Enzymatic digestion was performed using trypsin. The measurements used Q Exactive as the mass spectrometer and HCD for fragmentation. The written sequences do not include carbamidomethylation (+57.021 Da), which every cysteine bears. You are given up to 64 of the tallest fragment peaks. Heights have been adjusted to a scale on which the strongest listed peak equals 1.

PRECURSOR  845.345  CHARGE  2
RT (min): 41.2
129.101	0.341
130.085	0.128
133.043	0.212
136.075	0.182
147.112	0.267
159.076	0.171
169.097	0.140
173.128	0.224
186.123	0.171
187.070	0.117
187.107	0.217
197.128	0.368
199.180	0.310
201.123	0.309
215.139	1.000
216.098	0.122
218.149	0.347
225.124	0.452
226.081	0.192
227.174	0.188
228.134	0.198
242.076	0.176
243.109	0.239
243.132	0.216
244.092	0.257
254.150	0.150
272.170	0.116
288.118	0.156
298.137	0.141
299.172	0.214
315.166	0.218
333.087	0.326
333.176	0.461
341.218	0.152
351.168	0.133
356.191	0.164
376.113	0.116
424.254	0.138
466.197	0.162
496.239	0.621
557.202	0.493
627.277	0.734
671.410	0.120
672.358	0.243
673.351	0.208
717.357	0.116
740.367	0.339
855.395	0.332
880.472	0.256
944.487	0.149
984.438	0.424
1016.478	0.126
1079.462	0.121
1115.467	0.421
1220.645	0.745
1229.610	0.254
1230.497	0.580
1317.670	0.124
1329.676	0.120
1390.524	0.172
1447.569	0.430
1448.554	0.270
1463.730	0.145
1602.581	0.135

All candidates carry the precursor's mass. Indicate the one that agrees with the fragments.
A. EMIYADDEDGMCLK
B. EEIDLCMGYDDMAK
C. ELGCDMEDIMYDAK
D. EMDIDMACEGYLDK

C.

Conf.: near certain
What each peak is: y1-H2O = 129.101; y1-NH3 = 130.085; immonium C(cam) = 133.043; immonium Y = 136.075; y1 = 147.112; internal DA-CO = 159.076; internal DA = 187.070; y2-NH3 = 201.123; a2 = 215.139; y2 = 218.149; b2-H2O = 225.124; b2 = 243.132; y3-H2O = 315.166; internal GCD = 333.087; y3 = 333.176; y4 = 496.239; b5-H2O = 557.202; y5 = 627.277; y6 = 740.367; y7 = 855.395; y8 = 984.438; y9 = 1115.467; y10 = 1230.497; y11 = 1390.524; y12 = 1447.569
Likely also present: IINEPTAASLAYGLEK, charge 2, m/z 845.46; its peaks: b2 = 227.174; b3 = 341.218; y8 = 880.472; y12 = 1220.645; y14 = 1463.730